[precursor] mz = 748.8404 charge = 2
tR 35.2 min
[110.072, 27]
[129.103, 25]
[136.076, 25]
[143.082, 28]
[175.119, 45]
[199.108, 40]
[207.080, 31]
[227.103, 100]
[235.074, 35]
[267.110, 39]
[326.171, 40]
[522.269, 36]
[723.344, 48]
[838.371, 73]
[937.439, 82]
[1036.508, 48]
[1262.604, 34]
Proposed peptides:
1) M(ox)SPEVVDSNPYSR 99%
Modified residues: oxidation on M1
Theoretical neutral mass: 1495.6613 Da
Precursor error: +3.3 ppm
Measured neutral mass: 1495.666 Da
Ions assigned: 227.103 [internal-PE], 937.439 [y8], 838.371 [y7], 723.344 [y6], 1036.508 [y9], 175.119 [y1], 199.108 [internal-PE-CO], 326.171 [internal-PEV], 522.269 [y4], 235.074 [b2], 1262.604 [y11], 207.080 [a2], 136.076 [Imm-Y]

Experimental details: Biological source: Equus caballus. Sample conditions: material: synovial fluid; extract: ProteoMiner depleted. Protease for the digest: trypsin. For these measurements the instrument was Q Exactive.